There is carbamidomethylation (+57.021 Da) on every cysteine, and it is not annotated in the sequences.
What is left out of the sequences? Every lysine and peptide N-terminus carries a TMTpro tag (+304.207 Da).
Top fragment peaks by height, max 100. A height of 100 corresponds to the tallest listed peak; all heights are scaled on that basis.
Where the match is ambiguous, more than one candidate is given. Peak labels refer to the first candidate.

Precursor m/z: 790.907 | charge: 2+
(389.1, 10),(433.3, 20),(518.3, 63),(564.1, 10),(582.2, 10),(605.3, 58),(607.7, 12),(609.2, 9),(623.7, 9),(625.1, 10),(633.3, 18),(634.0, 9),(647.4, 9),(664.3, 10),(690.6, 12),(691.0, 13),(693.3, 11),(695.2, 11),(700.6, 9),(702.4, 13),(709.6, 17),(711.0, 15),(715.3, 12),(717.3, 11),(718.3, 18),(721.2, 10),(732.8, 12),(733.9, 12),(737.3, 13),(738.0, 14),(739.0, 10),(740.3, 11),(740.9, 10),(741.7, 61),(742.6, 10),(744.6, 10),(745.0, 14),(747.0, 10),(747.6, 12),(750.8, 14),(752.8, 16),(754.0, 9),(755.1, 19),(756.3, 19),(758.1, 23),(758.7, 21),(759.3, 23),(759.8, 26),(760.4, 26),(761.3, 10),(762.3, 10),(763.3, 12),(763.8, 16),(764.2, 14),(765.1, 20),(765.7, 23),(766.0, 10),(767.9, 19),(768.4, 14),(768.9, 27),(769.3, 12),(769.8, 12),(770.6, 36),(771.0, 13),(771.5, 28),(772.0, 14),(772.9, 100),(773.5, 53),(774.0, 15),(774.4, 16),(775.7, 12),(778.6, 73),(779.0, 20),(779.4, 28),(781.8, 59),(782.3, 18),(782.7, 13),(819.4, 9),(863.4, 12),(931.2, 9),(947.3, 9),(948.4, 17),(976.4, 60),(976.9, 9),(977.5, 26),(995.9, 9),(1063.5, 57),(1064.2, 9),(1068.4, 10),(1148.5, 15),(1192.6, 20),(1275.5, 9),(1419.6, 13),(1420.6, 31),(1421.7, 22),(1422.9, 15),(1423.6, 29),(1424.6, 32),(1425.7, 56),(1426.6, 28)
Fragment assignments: 389.1 is y3, 518.3 is y4, 633.3 is y5, 762.3 is y6, 863.4 is y7, 976.4 is y8, 1148.5 is y10, 433.3 is b1, 605.3 is b3, 718.3 is b4, 819.4 is b5, 948.4 is b6, 1063.5 is b7, 1192.6 is b8, 1275.5 is b9-H2O, 781.8 is precursor-H2O++
Proposed peptides:
1. QGDITEDETIR	secure
Modified residues: only the fixed ones | Chemical formula: C59[13C]7H110N16[15N]2O26 | Theoretical neutral mass: 1579.8014 Da | Bond coverage: 7 of 10 | Protein: Vacuolar protein-sorting-associated protein 36 (VPS36, Q86VN1) | Location: 206-216 | Taxon: Homo sapiens | Order taken from the database: G2-D3, T9-R11

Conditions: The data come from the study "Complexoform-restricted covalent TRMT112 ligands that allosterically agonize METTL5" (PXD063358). The sample was taken from Homo sapiens. Ramos cells treated with competitors (50 µM, 3 h) then alkyne probes (10 µM, 1 h); lysate click-conjugated to biotin-azide, streptavidin-enriched, on-bead trypsin digest, TMT labelled, fractionated; C18 nanoLC, Orbitrap MS3-based TMT quantification. The sample: strain: Ramos; material: cells; extract: streptavidin enrichment of probe-labelled proteins (protein-directed ABPP); method: TMT multiplex, MS3, Orbitrap; multiplexed conditions: DMSO or competitors FWG-1A, FWG-1B, FWG-2A, FWG-2B (50 µM, 3 h) followed by alkyne probes FWG-3A, FWG-3B, FWG-4A, FWG-4B (10 µM, 1 h); fraction: 01. Protein cleavage by trypsin. Ions fragmented via CID. MS2 resolution: low (0.5 m/z tolerance).